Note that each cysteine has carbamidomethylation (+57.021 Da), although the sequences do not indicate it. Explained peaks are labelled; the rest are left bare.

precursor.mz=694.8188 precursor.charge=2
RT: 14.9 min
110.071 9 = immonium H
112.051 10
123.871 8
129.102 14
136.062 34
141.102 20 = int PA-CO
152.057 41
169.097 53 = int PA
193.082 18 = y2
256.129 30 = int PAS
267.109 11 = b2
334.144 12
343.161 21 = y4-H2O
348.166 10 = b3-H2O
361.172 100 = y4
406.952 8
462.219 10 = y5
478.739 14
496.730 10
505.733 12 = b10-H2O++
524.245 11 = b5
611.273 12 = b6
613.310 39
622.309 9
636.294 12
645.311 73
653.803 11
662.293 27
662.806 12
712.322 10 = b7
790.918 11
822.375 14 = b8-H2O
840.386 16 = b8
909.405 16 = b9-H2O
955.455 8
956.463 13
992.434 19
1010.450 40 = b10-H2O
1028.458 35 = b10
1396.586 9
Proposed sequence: HEVSASTQSTPASS, secure
PTMs: none | Intensity explained: 53% | Bond coverage: 8 of 13 | Protein: Spectrin beta chain, non-erythrocytic 1 (SPTBN1, Q01082) | Residues: 2311-2324 | Taxon: Homo sapiens | Residues the ladder does not order: H1-E2, V3-A5, P11-A12

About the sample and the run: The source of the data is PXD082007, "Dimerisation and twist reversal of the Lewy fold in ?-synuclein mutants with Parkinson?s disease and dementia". In terms of species, the sample is from Homo sapiens. Sample conditions: material: brain; extract: sarkosyl-insoluble fraction; method: label-free LC-MS/MS, Q Exactive Plus. Digestion of the proteins employed trypsin. Fragmented using HCD.